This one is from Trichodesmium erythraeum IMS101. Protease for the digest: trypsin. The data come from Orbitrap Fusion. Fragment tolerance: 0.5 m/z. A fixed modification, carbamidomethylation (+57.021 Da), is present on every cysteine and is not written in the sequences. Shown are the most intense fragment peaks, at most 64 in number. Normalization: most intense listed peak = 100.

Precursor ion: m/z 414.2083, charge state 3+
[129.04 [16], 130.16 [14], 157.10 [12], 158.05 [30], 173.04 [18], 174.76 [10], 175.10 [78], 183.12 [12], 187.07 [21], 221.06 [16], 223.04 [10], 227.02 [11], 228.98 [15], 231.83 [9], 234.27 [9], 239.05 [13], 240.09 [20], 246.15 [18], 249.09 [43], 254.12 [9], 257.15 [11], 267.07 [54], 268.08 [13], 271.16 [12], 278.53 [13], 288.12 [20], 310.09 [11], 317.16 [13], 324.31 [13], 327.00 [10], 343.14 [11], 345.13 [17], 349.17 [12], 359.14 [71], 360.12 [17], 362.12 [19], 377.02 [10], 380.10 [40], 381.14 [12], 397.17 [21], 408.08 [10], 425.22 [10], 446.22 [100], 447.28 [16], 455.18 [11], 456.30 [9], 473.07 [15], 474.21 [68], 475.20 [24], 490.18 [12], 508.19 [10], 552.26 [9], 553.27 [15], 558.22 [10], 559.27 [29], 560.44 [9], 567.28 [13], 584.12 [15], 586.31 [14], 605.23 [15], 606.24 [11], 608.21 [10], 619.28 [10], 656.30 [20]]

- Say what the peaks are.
  y1-17 = 158.05; y1 = 175.10; a2 = 239.05; b2-18 = 249.09; b2 = 267.07; y2-17 = 271.16; y2 = 288.12; y3 = 359.14; y3 isotope = 360.12; b3-18 = 362.12; b3 = 380.10; b3 isotope = 381.14; y4 = 474.21; y4 isotope = 475.20; b4-18 = 490.18; b4 = 508.19; y5 = 605.23

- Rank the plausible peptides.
  EHLQQMDALR, 99%